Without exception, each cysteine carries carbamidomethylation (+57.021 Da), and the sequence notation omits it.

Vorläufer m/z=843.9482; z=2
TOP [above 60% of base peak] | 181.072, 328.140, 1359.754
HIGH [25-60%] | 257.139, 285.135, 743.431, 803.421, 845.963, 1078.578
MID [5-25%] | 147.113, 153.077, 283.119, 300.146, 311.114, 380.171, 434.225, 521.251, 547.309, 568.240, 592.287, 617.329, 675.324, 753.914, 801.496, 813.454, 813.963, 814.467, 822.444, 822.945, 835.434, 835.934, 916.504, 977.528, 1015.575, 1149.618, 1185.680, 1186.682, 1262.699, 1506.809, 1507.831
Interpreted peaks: 147.113 (y1 +K), 434.225 (y4 +SAE), 547.309 (y5 +I), 743.431 (y7 +PV), 814.467 (y8 +A), 977.528 (y9 +Y), 1078.578 (y10 +T), 1149.618 (y11 +A), 1262.699 (y12 +L), 1359.754 (y13 +P), 1506.809 (y14 +F), 753.914 (y14^2), 181.072 (b1 +(carb)-H), 328.140 (b2 +F), 153.077 (a1), 300.146 (a2), 835.434 (precursor-NH3^2), 617.329 (internal-PLATYA), 835.934 (precursor-NH3^2 13C)
Best candidate: (carb)-HFPLATYAPVISAEK, high, 99%
PTMs: carbamylation on the N-terminus
Precursor error: +2.5 ppm
Explained intensity: 60%
Cleavages seen: 11 of 14
Order not fixed by the main ion series: P9-V10, S12-E14

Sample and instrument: The specimen is from Homo sapiens. Recorded for this sample: strain: NB4; material: cells; medium: RPMI-1640; method: label-free nanoLC-MS/MS, Q Exactive, Top10 HCD. The fragments were produced by HCD.